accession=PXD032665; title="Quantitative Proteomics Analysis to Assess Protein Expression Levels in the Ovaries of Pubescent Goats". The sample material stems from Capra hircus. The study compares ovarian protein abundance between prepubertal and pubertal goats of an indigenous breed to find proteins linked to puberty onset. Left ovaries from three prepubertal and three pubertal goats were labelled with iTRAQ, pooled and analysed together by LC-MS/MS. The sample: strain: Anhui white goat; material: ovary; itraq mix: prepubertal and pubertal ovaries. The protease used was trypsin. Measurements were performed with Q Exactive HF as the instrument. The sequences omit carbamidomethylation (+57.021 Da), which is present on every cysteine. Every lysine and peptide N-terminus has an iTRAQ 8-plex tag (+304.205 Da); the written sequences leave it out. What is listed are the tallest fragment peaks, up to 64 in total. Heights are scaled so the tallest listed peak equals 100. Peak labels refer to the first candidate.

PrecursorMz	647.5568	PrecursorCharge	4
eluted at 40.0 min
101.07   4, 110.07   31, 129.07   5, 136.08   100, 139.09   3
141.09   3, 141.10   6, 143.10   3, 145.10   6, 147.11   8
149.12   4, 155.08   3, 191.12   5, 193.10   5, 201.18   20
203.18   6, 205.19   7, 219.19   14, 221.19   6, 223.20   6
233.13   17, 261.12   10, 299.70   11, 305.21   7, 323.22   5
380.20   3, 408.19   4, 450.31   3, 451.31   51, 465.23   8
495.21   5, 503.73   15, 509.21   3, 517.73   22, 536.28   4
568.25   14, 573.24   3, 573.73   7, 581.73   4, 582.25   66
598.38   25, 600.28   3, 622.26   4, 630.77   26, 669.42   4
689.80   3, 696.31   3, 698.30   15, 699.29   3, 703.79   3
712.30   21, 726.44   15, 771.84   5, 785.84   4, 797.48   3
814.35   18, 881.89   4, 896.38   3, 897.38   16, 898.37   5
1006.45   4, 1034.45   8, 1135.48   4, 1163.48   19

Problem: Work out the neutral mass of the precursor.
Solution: Mass (neutral) 2586.198 Da, computed as (m/z − 1.00728) × 4.

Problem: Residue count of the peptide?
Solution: Residues: 17.

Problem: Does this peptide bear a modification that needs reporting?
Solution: No, there is none to report.

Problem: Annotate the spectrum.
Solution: internal AG-CO = 101.07, imm. H = 110.07, internal AG = 129.07, imm. Y = 136.08, internal PY-CO = 233.13, internal PY = 261.12, y2^2 = 299.70, y1 = 451.31, b6-NH3^2 = 509.21, b6^2 = 517.73, b2 = 536.28, b7-H2O^2 = 573.24, b7-NH3^2 = 573.73, b7^2 = 582.25, y2 = 598.38, b8-NH3^2 = 622.26, b8^2 = 630.77, y3 = 669.42, b3 = 696.31, b9-NH3^2 = 703.79, b9^2 = 712.30, y4 = 726.44, b10^2 = 785.84, y5 = 797.48, b11^2 = 814.35, b5 = 897.38, a6 = 1006.45, b6 = 1034.45, a7 = 1135.48, b7 = 1163.48

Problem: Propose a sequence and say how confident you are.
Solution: CACSNHEPYFGYAGAFK (99%)